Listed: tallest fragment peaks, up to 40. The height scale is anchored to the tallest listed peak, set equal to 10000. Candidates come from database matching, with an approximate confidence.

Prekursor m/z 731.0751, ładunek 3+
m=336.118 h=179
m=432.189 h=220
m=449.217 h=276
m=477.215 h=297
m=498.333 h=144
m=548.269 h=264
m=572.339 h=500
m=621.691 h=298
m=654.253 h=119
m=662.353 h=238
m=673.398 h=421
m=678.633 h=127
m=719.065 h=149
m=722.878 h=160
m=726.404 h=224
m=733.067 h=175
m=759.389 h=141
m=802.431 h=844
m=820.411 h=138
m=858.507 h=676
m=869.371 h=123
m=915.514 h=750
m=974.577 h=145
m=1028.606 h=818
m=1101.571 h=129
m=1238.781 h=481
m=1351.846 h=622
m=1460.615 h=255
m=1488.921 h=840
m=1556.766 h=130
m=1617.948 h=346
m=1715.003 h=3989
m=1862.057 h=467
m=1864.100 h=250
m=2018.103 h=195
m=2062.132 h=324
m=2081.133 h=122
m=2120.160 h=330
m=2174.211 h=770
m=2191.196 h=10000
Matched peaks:
- 2191.196: prec
- 1715.003: y15
- 1488.921: y13
- 1351.846: y12
- 1238.781: y11
- 1862.057: y16
- 1617.948: y14
- 2120.160: y19
- 477.215: b5
- 498.333: y4
Candidate: AGSNFPEHIFPALVGRPIIR (highly likely, 90%)
PTMs: none
Elemental formula: C102H159N29O25
Protein's organism: Homo sapiens
Neutral mass: 2190.203 Da
Peptide ends: one end was not made by the enzyme
Order not fixed by the main ion series: G2-N4, F10-R16, P17-R20

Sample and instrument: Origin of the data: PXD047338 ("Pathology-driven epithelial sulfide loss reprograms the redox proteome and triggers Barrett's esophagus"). The sample comes from Homo sapiens. Sample conditions: material: esophageal biopsy. Protein digestion was performed with trypsin. Data acquired on timsTOF Pro 2.